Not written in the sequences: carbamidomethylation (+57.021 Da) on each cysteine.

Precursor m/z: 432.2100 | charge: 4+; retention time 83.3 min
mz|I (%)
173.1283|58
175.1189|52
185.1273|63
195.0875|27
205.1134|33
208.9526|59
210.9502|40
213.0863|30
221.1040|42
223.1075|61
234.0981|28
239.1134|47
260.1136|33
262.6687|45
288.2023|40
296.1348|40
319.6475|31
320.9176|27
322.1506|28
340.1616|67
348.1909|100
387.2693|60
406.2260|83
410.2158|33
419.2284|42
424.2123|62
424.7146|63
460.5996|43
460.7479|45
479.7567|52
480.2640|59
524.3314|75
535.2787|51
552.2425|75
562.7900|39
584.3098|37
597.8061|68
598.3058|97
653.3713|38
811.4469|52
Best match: HTTPDSQ(deam)FGTEHVLR (fairly confident)
Formula: C74H112N22O26
Explained intensity: 40%
Backbone bonds with an ion: 10 of 14
Protein match: Extended synaptotagmin-1 (ESYT1, Q9BSJ8)
Location: 636-650
Species: Homo sapiens
Precursor neutral mass: 1724.811 Da
Annotated peaks: 175.1189 y(1), 288.2023 y(2), 387.2693 y(3), 524.3314 y(4), 262.6687 y(4)++, 653.3713 y(5), 811.4469 y(7), 406.2260 y(7)++, 479.7567 y(8)++, 239.1134 b(2), 340.1616 b(3), 552.2425 b(5), 535.2787 y(9)-H2O++, 221.1040 b(2)-H2O, 322.1506 b(3)-H2O

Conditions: The biological material was derived from Homo sapiens. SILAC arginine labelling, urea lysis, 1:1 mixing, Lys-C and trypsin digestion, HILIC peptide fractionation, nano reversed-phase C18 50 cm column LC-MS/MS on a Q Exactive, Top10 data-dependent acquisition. Sample details: strain: U2OS; material: whole cell lysate; method: SILAC (light vs heavy arginine), Q Exactive Top10 DDA. Tandem mass spectra were obtained by HCD.